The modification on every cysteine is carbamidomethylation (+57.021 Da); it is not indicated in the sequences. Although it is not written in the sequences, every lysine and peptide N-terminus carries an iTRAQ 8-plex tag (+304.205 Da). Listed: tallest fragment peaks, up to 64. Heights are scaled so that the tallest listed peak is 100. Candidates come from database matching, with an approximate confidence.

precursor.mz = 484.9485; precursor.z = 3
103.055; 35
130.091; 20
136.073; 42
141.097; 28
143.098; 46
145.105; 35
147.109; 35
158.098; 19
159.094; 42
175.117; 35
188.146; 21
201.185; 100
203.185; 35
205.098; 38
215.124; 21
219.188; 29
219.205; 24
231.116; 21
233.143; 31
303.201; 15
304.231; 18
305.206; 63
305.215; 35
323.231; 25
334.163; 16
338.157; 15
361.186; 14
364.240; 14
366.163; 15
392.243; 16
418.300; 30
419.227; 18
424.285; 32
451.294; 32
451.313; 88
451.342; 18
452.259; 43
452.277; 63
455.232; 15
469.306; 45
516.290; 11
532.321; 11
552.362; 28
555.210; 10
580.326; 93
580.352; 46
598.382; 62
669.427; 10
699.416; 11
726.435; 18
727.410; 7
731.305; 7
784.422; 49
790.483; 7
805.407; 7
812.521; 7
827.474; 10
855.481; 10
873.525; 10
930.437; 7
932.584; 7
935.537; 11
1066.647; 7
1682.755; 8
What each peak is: intact tag 305.215 | a1 424.285 | y1 451.313 | b1 452.277 | a2 552.362 | b2 580.352 | y2 598.382 | y3 669.427 | a3 699.416 | y4 726.435 | b3 727.410 | b4 784.422 | a5 827.474 | b5 855.481 | y5 873.525
Plausible peptides: {"FQFGAFK": "99%"}
PTMs: only the fixed ones
Chemical formula: C57[13C]14H105N15[15N]2O15
Monoisotopic mass: 1451.8386 Da
Mass error: -10.3 ppm
Bonds covered: 6 of 6
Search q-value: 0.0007

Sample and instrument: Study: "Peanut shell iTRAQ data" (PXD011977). Derived from Arachis hypogaea. The sample: run type: fraction series; material: shell; extract: high-pH reversed-phase peptide fraction; itraq channels: mixed treatment conditions. Proteolysis was carried out with trypsin. Acquisition was done on TripleTOF 5600.